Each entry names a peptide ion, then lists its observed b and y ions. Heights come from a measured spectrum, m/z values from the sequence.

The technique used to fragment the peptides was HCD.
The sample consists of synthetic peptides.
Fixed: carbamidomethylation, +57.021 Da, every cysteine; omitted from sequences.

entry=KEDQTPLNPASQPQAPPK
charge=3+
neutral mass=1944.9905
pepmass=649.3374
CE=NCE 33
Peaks
'147.113': 4.00 [y1+]
'244.166': 20.00 [y2+]
'258.145': 2.00 [b2+]
'301.643': 1.00 [b5++]
'319.187': 4.00 [y6++]
'341.218': 100.00 [y3+]
'350.169': 5.00 [b6++]
'373.172': 4.00 [b3+]
'406.711': 3.00 [b7++]
'412.255': 17.00 [y4+]
'463.733': 7.00 [b8++]
'501.230': 6.00 [b4+]
'510.777': 18.99 [y10++]
'512.259': 13.00 [b9++]
'540.314': 2.00 [y5+]
'591.293': 3.00 [b11++]
'602.278': 39.99 [b5+]
'637.367': 77.98 [y6+]
'699.331': 4.00 [b6+]
'765.425': 5.00 [y7+]
'803.397': 1.00 [b15++]
'812.415': 30.00 [b7+]
'852.457': 50.00 [y8+]
'923.495': 14.00 [y9+]
'926.458': 50.98 [b8+]
'1020.547': 25.00 [y10+]
'1094.548': 2.00 [b10+]
'1134.590': 3.00 [y11+]
'1181.580': 1.00 [b11+]
'1309.638': 2.00 [b12+]

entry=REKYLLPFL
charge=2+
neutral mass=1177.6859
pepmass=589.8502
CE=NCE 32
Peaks
'132.102': 2.00 [y1+]
'279.170': 20.00 [y2+]
'286.151': 2.00 [b2+]
'345.700': 1.00 [b5++]
'376.223': 52.00 [y3+]
'402.242': 4.00 [b6++]
'414.246': 2.00 [b3+]
'450.769': 12.00 [b7++]
'489.307': 4.00 [y4+]
'524.303': 8.00 [b8++]
'577.309': 5.00 [b4+]
'690.393': 25.00 [b5+]
'803.477': 100.00 [b6+]
'1047.599': 3.00 [b8+]

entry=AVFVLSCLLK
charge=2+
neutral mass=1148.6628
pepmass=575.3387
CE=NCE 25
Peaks
'147.113': 12.00 [y1+]
'171.113': 38.99 [b2+]
'260.197': 8.00 [y2+]
'318.181': 46.00 [b3+]
'373.281': 3.00 [y3+]
'417.250': 32.01 [b4+]
'490.286': 66.02 [y8++]
'530.334': 16.00 [b5+]
'533.312': 21.00 [y4+]
'617.366': 3.00 [b6+]
'620.344': 89.01 [y5+]
'733.428': 91.99 [y6+]
'832.496': 47.00 [y7+]
'890.480': 2.00 [b8+]
'979.565': 100.00 [y8+]
'1003.565': 3.00 [b9+]

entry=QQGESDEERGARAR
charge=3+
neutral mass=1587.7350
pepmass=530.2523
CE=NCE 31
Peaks
'175.119': 3.00 [y1+]
'257.124': 11.00 [b2+]
'343.712': 16.00 [y6++]
'408.233': 20.00 [y7++]
'472.755': 37.99 [y8++]
'573.784': 36.01 [y10++]
'638.305': 10.00 [y11++]
'666.816': 100.00 [y12++]
'707.819': 8.00 [b13++]
'730.845': 11.00 [y13++]

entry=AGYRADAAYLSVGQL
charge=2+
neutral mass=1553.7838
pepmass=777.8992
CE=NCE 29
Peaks
'129.066': 3.00 [b2+]
'132.102': 3.00 [y1+]
'260.160': 27.00 [y2+]
'317.182': 39.99 [y3+]
'388.688': 5.00 [b8++]
'416.250': 15.00 [y4+]
'448.230': 5.00 [b4+]
'470.220': 24.00 [b9++]
'503.282': 18.99 [y5+]
'519.267': 2.00 [b5+]
'526.762': 14.00 [b10++]
'570.278': 17.00 [b11++]
'616.366': 6.00 [y6+]
'634.294': 20.00 [b6+]
'648.323': 6.00 [b13++]
'705.331': 17.00 [b7+]
'712.352': 3.00 [b14++]
'776.369': 79.00 [b8+]
'779.430': 2.00 [y7+]
'939.432': 100.00 [b9+]
'1052.516': 97.02 [b10+]
'1139.548': 83.01 [b11+]
'1238.616': 81.98 [b12+]
'1295.638': 56.98 [b13+]
'1423.696': 5.00 [b14+]

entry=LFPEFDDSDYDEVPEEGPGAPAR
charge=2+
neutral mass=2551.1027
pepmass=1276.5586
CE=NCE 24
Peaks
'175.119': 2.00 [y1+]
'261.160': 2.00 [b2+]
'343.209': 12.00 [y3+]
'487.255': 2.00 [b4+]
'568.320': 6.00 [y6+]
'625.342': 15.00 [y7+]
'634.324': 2.00 [b5+]
'749.350': 1.00 [b6+]
'754.384': 4.00 [y8+]
'864.377': 2.00 [b7+]
'883.427': 2.00 [y9+]
'951.409': 1.00 [b8+]
'980.480': 100.00 [y10+]
'1066.436': 3.00 [b9+]
'1079.548': 9.00 [y11+]
'1146.482': 70.02 [y21++]
'1208.591': 5.00 [y12+]
'1220.017': 3.00 [y22++]
'1229.500': 3.00 [b10+]
'1323.618': 6.00 [y13+]
'1344.527': 2.00 [b11+]
'1473.569': 4.00 [b12+]
'1486.681': 4.00 [y14+]
'1572.638': 18.01 [b13+]
'1601.708': 2.00 [y15+]
'1688.740': 3.00 [y16+]
'1803.767': 2.00 [y17+]
'1918.794': 2.00 [y18+]
'1927.776': 1.00 [b16+]

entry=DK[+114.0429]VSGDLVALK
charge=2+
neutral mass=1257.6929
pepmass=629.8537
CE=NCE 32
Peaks
'147.113': 16.00 [y1+]
'260.197': 10.00 [y2+]
'301.151': 5.00 [b5++]
'331.234': 27.00 [y3+]
'358.172': 27.00 [b2+]
'430.302': 6.00 [y4+]
'457.241': 26.00 [b3+]
'543.386': 9.00 [y5+]
'544.273': 3.00 [b4+]
'572.340': 6.00 [y10++]
'658.413': 4.00 [y6+]
'715.435': 18.01 [y7+]
'716.321': 2.00 [b6+]
'802.467': 100.00 [y8+]
'829.405': 7.00 [b7+]
'901.535': 93.99 [y9+]
'928.473': 2.00 [b8+]
'999.511': 5.00 [b9+]

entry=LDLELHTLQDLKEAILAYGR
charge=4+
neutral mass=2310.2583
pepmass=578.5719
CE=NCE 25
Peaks
'175.119': 1.19 [y1+]
'198.106': 3.57 [y3++]
'229.118': 34.52 [b2+]
'232.140': 7.14 [y2+]
'233.624': 4.76 [y4++]
'290.166': 9.52 [y5++]
'342.202': 5.95 [b3+]
'395.204': 30.96 [y3+]
'411.721': 2.38 [b7++]
'466.241': 55.96 [y4+]
'471.245': 2.38 [b4+]
'510.795': 1.19 [y9++]
'516.947': 2.38 [b13+++]
'532.293': 2.38 [b9++]
'540.626': 5.95 [b14+++]
'567.338': 16.66 [y10++]
'576.653': 4.76 [y15+++]
'578.321': 17.86 [b15+++]
'579.325': 53.56 [y5+]
'589.806': 3.57 [b10++]
'614.348': 13.10 [y16+++]
'624.851': 5.95 [y11++]
'646.348': 2.38 [b11++]
'657.362': 17.86 [y17+++]
'688.880': 8.33 [y12++]
'692.409': 4.76 [y6+]
'695.056': 92.87 [y18+++]
'721.388': 2.38 [b6+]
'733.399': 100.00 [y19+++]
'745.422': 4.76 [y13++]
'763.446': 3.57 [y7+]
'774.917': 5.95 [b13++]
'795.946': 7.14 [y14++]
'810.436': 26.20 [b14++]
'822.436': 2.38 [b7+]
'864.476': 4.76 [y15++]
'866.978': 34.52 [b15++]
'892.489': 7.14 [y8+]
'921.018': 3.57 [y16++]
'923.520': 7.14 [b16++]
'935.520': 2.38 [b8+]
'1063.578': 2.38 [b9+]
'1178.605': 4.76 [b10+]
'1291.689': 7.14 [b11+]

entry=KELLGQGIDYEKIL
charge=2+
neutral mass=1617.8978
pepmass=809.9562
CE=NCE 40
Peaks
'245.186': 23.08 [y2+]
'258.145': 84.60 [b2+]
'371.229': 100.00 [b3+]
'373.281': 38.45 [y3+]
'484.313': 53.85 [b4+]
'541.334': 23.08 [b5+]
'669.393': 23.08 [b6+]
'726.414': 30.77 [b7+]
'839.499': 23.08 [b8+]
'954.525': 61.55 [b9+]
'1117.589': 23.08 [b10+]
'1246.631': 23.08 [b11+]

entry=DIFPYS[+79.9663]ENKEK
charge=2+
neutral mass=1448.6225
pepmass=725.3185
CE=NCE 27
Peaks
'147.113': 7.00 [y1+]
'229.118': 64.99 [b2+]
'276.155': 4.00 [y2+]
'376.187': 18.99 [b3+]
'404.250': 3.00 [y3+]
'518.293': 4.00 [y4+]
'537.729': 100.00 [y8++]
'611.263': 89.99 [y9++]
'636.303': 2.00 [b5+]
'647.336': 4.00 [y5+]
'667.805': 9.00 [y10++]
'814.334': 7.00 [y6+]
'1074.450': 79.00 [y8+]
'1221.519': 10.00 [y9+]

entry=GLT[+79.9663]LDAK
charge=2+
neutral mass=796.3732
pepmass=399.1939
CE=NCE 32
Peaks
'147.113': 35.01 [y1+]
'171.113': 16.00 [b2+]
'218.150': 100.00 [y2+]
'223.634': 1.00 [y4++]
'333.177': 33.01 [y3+]
'352.127': 4.00 [b3+]
'446.261': 32.01 [y4+]
'627.275': 1.00 [y5+]

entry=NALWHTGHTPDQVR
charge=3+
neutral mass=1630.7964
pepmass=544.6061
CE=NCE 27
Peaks
'175.119': 6.00 [y1+]
'186.087': 46.00 [b2+]
'299.171': 41.99 [b3+]
'307.666': 18.99 [y5++]
'358.190': 9.00 [y6++]
'402.246': 10.00 [y3+]
'426.720': 3.00 [y7++]
'455.230': 2.00 [y8++]
'459.222': 20.00 [b8++]
'485.251': 5.00 [b4+]
'505.754': 14.00 [y9++]
'509.746': 25.00 [b9++]
'517.273': 3.00 [y4+]
'574.284': 60.99 [y10++]
'614.326': 85.99 [y5+]
'615.786': 2.00 [b11++]
'622.310': 3.00 [b5+]
'667.323': 97.02 [y11++]
'715.373': 36.01 [y6+]
'723.357': 4.00 [b6+]
'723.865': 100.00 [y12++]
'729.350': 3.00 [b13++]
'759.384': 13.00 [y13++]
'780.379': 2.00 [b7+]
'852.432': 3.00 [y7+]
'909.454': 7.00 [y8+]
'917.438': 5.00 [b8+]
'1010.501': 10.00 [y9+]
'1018.485': 2.00 [b9+]

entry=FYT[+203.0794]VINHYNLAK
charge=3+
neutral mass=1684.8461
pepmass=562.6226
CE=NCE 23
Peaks
'147.113': 47.00 [y1+]
'218.150': 48.00 [y2+]
'311.139': 96.00 [b2+]
'331.234': 18.01 [y3+]
'430.225': 8.00 [y7++]
'445.277': 26.00 [y4+]
'486.767': 21.00 [y8++]
'536.301': 45.00 [y9++]
'608.340': 35.01 [y5+]
'688.364': 10.00 [y10++]
'745.399': 42.99 [y6+]
'769.896': 4.00 [y11++]
'859.442': 100.00 [y7+]
'972.526': 100.00 [y8+]
'1071.595': 33.01 [y9+]

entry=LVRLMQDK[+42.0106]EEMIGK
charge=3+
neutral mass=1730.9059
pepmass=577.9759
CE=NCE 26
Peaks
'147.113': 11.00 [y1+]
'204.134': 73.00 [y2+]
'213.160': 12.00 [b2+]
'307.196': 4.00 [b5++]
'317.218': 29.00 [y3+]
'369.261': 14.00 [b3+]
'371.226': 9.00 [b6++]
'428.739': 6.00 [b7++]
'438.728': 18.99 [y7++]
'448.259': 30.00 [y4+]
'482.345': 14.00 [b4+]
'496.242': 10.00 [y8++]
'513.792': 16.00 [b8++]
'560.271': 9.00 [y9++]
'577.301': 77.98 [y5+]
'578.313': 58.01 [b9++]
'613.385': 50.98 [b5+]
'625.791': 6.00 [y10++]
'642.834': 36.01 [b10++]
'706.344': 100.00 [y6+]
'708.355': 14.00 [b11++]
'741.444': 34.01 [b6+]
'760.384': 81.98 [y12++]
'764.897': 2.00 [b12++]
'809.918': 33.01 [y13++]
'856.471': 37.01 [b7+]
'876.450': 25.00 [y7+]
'991.477': 46.00 [y8+]
'1026.576': 14.00 [b8+]
'1119.535': 7.00 [y9+]
'1155.619': 5.00 [b9+]
'1284.662': 9.00 [b10+]
'1415.702': 10.00 [b11+]